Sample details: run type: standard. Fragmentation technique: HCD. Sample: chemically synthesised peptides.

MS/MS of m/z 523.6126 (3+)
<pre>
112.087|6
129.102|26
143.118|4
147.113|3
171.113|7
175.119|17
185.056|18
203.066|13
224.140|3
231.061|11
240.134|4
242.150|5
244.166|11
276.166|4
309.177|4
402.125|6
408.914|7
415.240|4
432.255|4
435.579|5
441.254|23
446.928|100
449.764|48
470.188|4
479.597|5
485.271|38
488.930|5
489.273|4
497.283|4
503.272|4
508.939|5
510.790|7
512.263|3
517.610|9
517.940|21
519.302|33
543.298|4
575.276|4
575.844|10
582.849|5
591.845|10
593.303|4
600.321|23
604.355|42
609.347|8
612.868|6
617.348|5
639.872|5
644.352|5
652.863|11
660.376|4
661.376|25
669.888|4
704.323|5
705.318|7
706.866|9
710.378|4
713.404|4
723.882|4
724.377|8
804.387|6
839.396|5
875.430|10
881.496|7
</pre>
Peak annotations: y1 +R 175.119, y2 +T 276.166, y5 +GQR 617.348, y5^2+ 309.177, y8^2+ +PAI 449.764, y11^2+ +GIR 612.868, y11^3+ 408.914, y12^2+ +N 669.888, y12^3+ 446.928, y13^3+ +D 485.271, b2 +DD 231.061, b4 +NG 402.125, b8 839.396, y3-17 415.240, y4-17 543.298, y5-17 600.321, y6-17 713.404, y8-17 881.496, y8-17^2+ 441.254, y9-17^2+ 519.302, y10-17^2+ 575.844, y11-17^2+ 604.355, y12-17^2+ 661.376, a2 203.066, parent-18^3+ 517.610, parent-17^3+ 517.940, GI-28 internal 143.118, GI internal 171.113, AIG internal 242.150, immonium R-17 112.087
First choice: DDNGIRPAIGQRTR (prob. 99%)
Mods: none; Formula: C63H109N25O22; Theoretical neutral mass: 1567.8179 Da; Intensity explained: 69%; Bond coverage: 9 of 13; Precursor neutral mass: 1567.816 Da